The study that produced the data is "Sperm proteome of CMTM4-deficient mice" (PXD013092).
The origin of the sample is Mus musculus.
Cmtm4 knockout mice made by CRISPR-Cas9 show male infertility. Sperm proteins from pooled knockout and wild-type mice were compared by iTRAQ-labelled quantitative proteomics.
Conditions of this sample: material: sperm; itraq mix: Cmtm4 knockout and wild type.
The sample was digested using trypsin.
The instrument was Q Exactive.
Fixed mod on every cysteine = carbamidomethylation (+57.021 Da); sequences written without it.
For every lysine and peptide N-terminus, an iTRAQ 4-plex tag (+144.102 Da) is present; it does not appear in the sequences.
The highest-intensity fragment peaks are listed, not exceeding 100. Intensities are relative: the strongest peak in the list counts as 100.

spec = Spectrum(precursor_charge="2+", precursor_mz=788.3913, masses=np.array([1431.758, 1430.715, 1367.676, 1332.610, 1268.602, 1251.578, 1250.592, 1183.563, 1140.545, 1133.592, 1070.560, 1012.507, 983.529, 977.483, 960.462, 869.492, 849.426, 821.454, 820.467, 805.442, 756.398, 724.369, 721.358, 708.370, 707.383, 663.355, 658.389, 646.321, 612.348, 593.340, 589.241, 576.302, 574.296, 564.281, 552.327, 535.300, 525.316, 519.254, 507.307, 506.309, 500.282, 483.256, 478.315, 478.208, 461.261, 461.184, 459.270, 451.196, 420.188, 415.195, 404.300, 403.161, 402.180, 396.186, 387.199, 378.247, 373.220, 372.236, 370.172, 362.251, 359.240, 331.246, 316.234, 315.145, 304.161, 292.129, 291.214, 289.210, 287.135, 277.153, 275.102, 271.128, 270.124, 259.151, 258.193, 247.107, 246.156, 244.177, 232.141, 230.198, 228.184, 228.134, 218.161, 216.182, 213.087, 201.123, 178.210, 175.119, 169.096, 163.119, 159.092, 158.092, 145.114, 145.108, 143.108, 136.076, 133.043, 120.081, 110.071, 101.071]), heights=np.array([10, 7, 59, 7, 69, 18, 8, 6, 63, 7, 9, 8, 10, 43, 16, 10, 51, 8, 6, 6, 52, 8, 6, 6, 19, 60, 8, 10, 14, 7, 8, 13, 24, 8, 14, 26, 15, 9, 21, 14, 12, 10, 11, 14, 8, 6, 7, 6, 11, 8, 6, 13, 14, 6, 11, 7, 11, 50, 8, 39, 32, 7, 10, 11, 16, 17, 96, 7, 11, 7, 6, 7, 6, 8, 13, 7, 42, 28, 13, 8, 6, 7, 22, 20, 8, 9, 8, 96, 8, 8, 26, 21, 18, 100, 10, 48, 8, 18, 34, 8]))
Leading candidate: VQYQWYLM(+15.99)ER (high)
Modifications: oxidation on M8
Elemental formula: C70[13C]3H106N17[15N]O19S
Monoisotopic mass: 1574.7673 Da
Mass error: +0.5 ppm
Bond coverage: 8 of 9
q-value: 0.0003
Protein match: NADH dehydrogenase [ubiquinone] 1 alpha subcomplex subunit 1 (Ndufa1, O35683)
Position in protein: 41-50
Taxon: Mus musculus
Measured neutral mass: 1574.768 Da
Order not fixed by the main ion series: W5-Y6
Fragment ions: {"175.12": "y1", "304.16": "y2", "451.20": "y3", "564.28": "y4", "1332.61": "y9", "244.18": "b1", "372.24": "b2", "535.30": "b3", "663.36": "b4", "1012.51": "b6", "158.09": "y1-NH3", "287.14": "y2-NH3", "387.20": "y3-CH4SO", "500.28": "y4-CH4SO", "849.43": "y6-CH4SO", "977.48": "y7-CH4SO", "1140.55": "y8-CH4SO", "1268.60": "y9-CH4SO", "216.18": "a1", "507.31": "a3", "420.19": "internal-QYQ", "478.21": "internal-YQW", "101.07": "immonium Q", "136.08": "immonium Y", "159.09": "immonium W", "145.11": "intact tag"}